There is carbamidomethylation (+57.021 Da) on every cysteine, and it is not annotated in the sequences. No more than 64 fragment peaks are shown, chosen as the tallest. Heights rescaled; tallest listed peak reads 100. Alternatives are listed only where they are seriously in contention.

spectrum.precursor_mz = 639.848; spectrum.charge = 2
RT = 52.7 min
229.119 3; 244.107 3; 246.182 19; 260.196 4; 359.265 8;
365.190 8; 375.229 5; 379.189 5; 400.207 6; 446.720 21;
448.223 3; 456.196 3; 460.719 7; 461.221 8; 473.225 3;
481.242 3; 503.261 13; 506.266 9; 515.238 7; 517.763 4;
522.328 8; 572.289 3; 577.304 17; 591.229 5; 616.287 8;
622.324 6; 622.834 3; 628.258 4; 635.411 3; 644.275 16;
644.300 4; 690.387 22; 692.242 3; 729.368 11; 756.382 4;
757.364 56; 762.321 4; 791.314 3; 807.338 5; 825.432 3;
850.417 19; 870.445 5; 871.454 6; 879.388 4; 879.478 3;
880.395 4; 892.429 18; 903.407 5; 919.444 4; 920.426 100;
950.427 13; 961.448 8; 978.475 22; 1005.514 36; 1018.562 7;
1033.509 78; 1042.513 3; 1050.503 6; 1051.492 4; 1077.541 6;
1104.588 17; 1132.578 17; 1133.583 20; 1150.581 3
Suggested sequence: GWRDELYLVK (0.99)
Modifications: none
Elemental formula: C60H91N15O16
Explained intensity: 64%
Bonds covered: 8 of 9
Residues the ladder does not order: G1-W2
Fragment matches:
y2	246.18
y3	359.27
y4	522.33
y5	635.41
y7	879.48
b2	244.11
b3	400.21
b4	515.24
b5	644.28
b6	757.36
b6^2	379.19
b7	920.43
b7^2	460.72
b8	1033.51
b9	1132.58
y8-NH3	1018.56
b7-NH3	903.41
a5	616.29
a6	729.37
a7	892.43
a8	1005.51
a9	1104.59
b7^2 13C	461.22
b9 13C	1133.58

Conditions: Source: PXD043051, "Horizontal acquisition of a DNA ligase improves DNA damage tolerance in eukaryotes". Species sampled: Adineta vaga. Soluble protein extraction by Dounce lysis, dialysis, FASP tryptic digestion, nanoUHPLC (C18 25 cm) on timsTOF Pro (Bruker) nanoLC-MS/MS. Conditions of this sample: material: whole animal soluble protein extract. The proteins were cleaved with trypsin. Spectrometer: timsTOF Pro.